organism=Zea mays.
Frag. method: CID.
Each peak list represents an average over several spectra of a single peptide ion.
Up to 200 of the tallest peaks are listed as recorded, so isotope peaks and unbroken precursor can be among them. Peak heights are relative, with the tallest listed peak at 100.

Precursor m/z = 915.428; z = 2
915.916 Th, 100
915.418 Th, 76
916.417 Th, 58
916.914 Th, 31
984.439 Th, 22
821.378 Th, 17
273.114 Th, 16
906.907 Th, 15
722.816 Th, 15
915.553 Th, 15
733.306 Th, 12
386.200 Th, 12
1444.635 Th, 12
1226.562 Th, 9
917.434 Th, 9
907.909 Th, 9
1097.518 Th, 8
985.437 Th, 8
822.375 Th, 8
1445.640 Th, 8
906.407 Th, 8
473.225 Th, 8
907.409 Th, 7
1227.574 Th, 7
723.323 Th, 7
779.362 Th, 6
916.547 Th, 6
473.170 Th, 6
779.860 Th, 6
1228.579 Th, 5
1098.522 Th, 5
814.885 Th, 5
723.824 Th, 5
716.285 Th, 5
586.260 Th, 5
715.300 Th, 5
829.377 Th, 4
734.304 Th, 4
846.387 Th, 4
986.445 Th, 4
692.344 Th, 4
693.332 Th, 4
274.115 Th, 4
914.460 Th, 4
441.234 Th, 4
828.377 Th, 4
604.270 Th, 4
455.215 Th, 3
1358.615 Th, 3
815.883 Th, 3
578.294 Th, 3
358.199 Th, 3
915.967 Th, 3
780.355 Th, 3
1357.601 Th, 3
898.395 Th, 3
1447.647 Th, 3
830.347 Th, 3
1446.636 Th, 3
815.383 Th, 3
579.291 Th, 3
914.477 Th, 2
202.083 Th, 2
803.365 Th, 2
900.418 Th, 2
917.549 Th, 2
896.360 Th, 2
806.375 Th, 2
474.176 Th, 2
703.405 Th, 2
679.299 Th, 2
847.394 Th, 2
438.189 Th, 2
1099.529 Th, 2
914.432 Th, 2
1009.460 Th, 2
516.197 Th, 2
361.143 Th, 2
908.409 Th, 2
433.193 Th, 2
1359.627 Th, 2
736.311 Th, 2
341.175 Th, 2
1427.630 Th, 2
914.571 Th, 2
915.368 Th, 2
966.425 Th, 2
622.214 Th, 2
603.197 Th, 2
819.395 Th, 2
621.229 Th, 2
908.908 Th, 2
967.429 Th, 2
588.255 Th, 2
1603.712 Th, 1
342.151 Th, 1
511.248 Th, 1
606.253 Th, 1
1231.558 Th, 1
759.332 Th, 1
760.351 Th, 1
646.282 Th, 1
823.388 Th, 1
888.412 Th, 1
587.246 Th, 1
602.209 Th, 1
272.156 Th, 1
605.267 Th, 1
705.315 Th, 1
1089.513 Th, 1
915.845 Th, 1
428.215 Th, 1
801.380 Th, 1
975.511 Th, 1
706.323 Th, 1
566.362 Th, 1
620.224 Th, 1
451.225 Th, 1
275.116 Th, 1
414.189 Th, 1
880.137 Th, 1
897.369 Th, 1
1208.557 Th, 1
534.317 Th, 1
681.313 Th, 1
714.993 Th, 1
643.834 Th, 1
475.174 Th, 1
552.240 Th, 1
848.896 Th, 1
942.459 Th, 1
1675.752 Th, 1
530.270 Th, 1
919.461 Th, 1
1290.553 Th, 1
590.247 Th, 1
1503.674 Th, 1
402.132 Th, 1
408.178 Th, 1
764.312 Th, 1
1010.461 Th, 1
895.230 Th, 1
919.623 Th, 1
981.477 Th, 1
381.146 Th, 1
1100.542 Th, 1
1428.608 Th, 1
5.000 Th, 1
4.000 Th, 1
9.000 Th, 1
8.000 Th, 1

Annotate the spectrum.
202.08: b2
272.16: AIS internal
273.11: b3
274.12: b3 13C
275.12: b3 13C2
358.20: a4
381.15: ENH internal
386.20: b4
441.23: y4
455.22: b5-H2O
473.23: b5
578.29: y5
586.26: b6-H2O
587.25: b6-NH3
604.27: b6
605.27: b6 13C
679.30: y11^2
692.34: y6
705.32: a7
715.30: b7-H2O
716.29: b7-NH3
722.82: y12^2
723.32: y12^2 13C
723.82: y12^2 13C2
733.31: b7
734.30: b7 13C
779.36: y13^2
779.86: y13^2 13C
780.36: y13^2 13C2
803.37: y7-H2O
806.38: y14-NH3^2
814.89: y14^2
815.38: y14^2 13C
815.88: y14^2 13C2
821.38: y7
822.38: y7 13C
823.39: y7 13C2
828.38: b8-H2O
829.38: b8-NH3
846.39: b8
847.39: b8 13C
906.41: prec-H2O^2
906.91: prec-NH3^2
907.41: prec-NH3^2 13C
907.91: prec-NH3^2 13C2
908.41: prec-NH3^2 13C3
915.42: prec^2
915.92: prec^2 13C
916.42: prec^2 13C2
916.91: prec^2 13C3
966.43: y8-H2O
967.43: y8-H2O 13C
984.44: y8
985.44: y8 13C
986.45: y8 13C2
1009.46: b9
1010.46: b9 13C
1097.52: y9
1098.52: y9 13C
1099.53: y9 13C2
1100.54: y9 13C3
1208.56: y10-H2O
1226.56: y10
1227.57: y10 13C
1228.58: y10 13C2
1357.60: y11
1358.62: y11 13C
1359.63: y11 13C2
1427.63: y12-NH3
1444.64: y12
1445.64: y12 13C
1446.64: y12 13C2
1447.65: y12 13C3
1603.71: b14

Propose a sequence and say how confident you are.
1. SNAISMELYENHLTAH, 99%

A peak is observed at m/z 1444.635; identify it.
The identity of the m/z 1444.635 peak is y12: the last 12 residues (SMELYENHLTAH), charge 1+.

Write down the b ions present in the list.
b2, b3, b4, b5, b6, b7, b8, b9 and b14.

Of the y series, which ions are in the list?
y4, y5, y6, y7, y8, y9, y10, y11, y12, y13 and y14.